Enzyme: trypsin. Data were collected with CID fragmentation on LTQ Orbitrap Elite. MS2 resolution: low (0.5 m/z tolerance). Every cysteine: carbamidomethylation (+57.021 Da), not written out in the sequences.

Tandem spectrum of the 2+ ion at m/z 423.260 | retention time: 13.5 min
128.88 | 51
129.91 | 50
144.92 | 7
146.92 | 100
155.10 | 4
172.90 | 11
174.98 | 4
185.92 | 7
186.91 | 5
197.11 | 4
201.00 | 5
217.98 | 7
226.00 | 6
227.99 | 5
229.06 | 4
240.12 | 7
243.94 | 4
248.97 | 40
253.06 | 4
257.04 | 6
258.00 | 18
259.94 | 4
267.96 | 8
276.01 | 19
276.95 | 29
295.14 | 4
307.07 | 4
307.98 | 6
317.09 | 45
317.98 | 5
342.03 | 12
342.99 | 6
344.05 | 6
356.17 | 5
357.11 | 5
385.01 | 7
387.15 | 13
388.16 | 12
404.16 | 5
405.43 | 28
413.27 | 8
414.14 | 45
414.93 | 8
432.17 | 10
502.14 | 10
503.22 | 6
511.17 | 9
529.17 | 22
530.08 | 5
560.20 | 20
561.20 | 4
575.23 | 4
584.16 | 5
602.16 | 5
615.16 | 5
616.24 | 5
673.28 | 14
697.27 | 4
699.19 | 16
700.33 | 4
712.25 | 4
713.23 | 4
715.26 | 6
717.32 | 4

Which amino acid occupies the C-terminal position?
Lysine, written K.

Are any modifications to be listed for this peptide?
No, nothing to report.

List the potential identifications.
ATIKDVAK (0.99)

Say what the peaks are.
y1 146.92, y2 217.98, y3 317.09, y4 432.17, y5 560.20, y6 673.28, b2 172.90, b5 529.17, b7 699.19, y1-H2O 128.88, y2-NH3 201.00, b3-H2O 267.96, b5-H2O 511.17, a2 144.92, a3 258.00, b5 iso1 530.08, y5 iso1 561.20, b7 iso1 700.33

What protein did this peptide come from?
HTH-type transcriptional repressor PurR (purR, P0ACP8), residues 2 to 9.

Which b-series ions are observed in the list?
b2, b5 and b7.

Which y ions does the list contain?
y1, y2, y3, y4, y5 and y6.